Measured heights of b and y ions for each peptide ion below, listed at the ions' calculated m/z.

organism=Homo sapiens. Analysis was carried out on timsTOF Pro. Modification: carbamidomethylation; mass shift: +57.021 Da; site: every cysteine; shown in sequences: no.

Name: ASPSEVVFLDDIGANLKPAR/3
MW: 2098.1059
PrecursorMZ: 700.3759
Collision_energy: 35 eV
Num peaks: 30
246.156 25 y2
343.209 51 y3
349.719 52 y6++
385.238 23 y7++
413.748 41 y8++
470.290 52 y9++
471.304 32 y4
527.804 35 y10++
571.272 100 b6
584.388 26 y5
585.317 27 y11++
641.859 16 y12++
670.341 8 b7
698.431 15 y6
715.394 54 y13++
764.928 76 y14++
769.468 46 y7
814.462 35 y15++
817.409 16 b8
826.489 62 y8
878.959 53 b17++
878.983 35 y16++
922.499 33 y17++
930.493 20 b9
939.573 34 y9
971.026 26 y18++
1054.600 19 y10
1169.627 44 y11
1282.711 38 y12
1429.780 15 y13

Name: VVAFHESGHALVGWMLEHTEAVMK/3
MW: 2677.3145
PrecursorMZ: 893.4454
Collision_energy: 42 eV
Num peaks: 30
270.181 54 b3
448.259 30 y4
482.735 81 b9++
518.254 85 b10++
529.271 67 y9++
574.796 75 b11++
577.301 30 y5
594.791 69 y10++
624.330 75 b12++
652.841 32 b13++
678.349 35 y6
716.342 73 y12++
745.881 69 b14++
765.876 67 y13++
770.383 34 b7
815.408 45 y7
827.405 62 b8
944.451 83 y8
964.464 64 b9
1000.994 44 b18++
1057.535 66 y9
1116.039 71 b20++
1148.585 29 b11
1151.557 52 b21++
1188.575 30 y10
1201.092 63 b22++
1240.596 100 y22++
1266.612 64 b23++
1304.675 49 b13
1431.676 27 y12

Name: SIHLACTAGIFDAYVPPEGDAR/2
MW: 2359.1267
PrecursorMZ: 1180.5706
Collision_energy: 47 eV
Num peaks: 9
338.182 42 b3
644.300 8 y6
741.353 82 y7
840.421 40 y8
911.440 16 b9
1024.524 8 b10
1171.593 100 b11
1286.620 43 b12
1449.701 65 y13

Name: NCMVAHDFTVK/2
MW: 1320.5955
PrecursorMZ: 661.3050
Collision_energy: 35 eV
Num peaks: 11
246.181 61 y2
494.297 84 y4
713.286 74 b6
746.383 56 y6
817.420 100 y7
828.313 73 b7
916.489 51 y8
975.381 27 b8
1047.529 38 y9
1076.429 18 b9
1175.497 25 b10

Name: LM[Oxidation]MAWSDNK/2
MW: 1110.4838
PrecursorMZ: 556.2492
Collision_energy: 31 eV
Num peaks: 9
261.156 73 y2
376.183 100 y3
463.215 42 y4
649.284 46 b5
649.294 55 y5
736.316 45 b6
851.343 13 b7
851.372 46 y7
998.407 5 y8

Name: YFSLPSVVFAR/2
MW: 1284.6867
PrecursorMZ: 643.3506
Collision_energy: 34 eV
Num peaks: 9
246.156 46 y2
311.139 41 b2
398.171 87 b3
591.361 33 y5
678.393 42 y6
775.446 100 y7
888.530 29 y8
975.562 46 y9
1122.631 33 y10

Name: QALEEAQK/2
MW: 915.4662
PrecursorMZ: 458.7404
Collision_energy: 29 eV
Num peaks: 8
275.171 100 y2
313.187 69 b3
475.251 60 y4
604.294 61 y5
642.309 52 b6
717.378 8 y6
770.368 63 b7
788.415 23 y7

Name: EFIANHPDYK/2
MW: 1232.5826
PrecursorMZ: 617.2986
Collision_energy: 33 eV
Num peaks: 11
277.118 55 b2
310.176 44 y2
390.202 45 b3
522.256 78 y4
659.315 74 y5
712.341 32 b6
773.358 89 y6
844.395 55 y7
924.421 73 b8
957.479 100 y8
1087.484 27 b9

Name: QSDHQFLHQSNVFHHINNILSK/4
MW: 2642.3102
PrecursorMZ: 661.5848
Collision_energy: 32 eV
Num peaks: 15
347.229 27 y3
538.304 61 y9++
574.356 35 y5
596.242 77 b5
688.399 54 y6
718.394 60 y12++
743.311 46 b6
761.910 50 y13++
784.866 61 b13++
801.483 59 y7
825.939 83 y14++
856.395 100 b7
938.542 28 y8
1075.601 13 y9
1322.587 22 b11

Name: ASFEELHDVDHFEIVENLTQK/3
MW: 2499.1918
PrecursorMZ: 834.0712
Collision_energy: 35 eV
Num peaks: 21
376.219 44 y3
489.303 55 y4
564.230 52 b5
603.346 68 y5
640.781 90 b11++
679.359 60 y11++
714.315 56 b12++
778.836 100 b13++
814.373 26 b7
831.457 52 y7
835.378 38 b14++
912.450 87 y15++
929.400 38 b8
949.434 73 b16++
1028.468 35 b9
1033.513 64 y17++
1062.997 51 b18++
1073.584 29 y9
1098.034 71 y18++
1143.495 41 b10
1280.554 44 b11

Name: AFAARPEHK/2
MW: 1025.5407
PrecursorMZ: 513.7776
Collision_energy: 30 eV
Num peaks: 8
510.267 82 y4
517.288 100 b5
614.341 96 b6
666.368 79 y5
737.405 64 y6
743.383 62 b7
808.442 80 y7
880.442 39 b8

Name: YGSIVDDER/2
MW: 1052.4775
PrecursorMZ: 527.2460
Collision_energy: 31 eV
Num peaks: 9
304.162 24 y2
419.188 18 y3
421.208 21 b4
520.277 24 b5
534.215 30 y4
633.284 99 y5
746.368 100 y6
833.400 29 y7
890.421 38 y8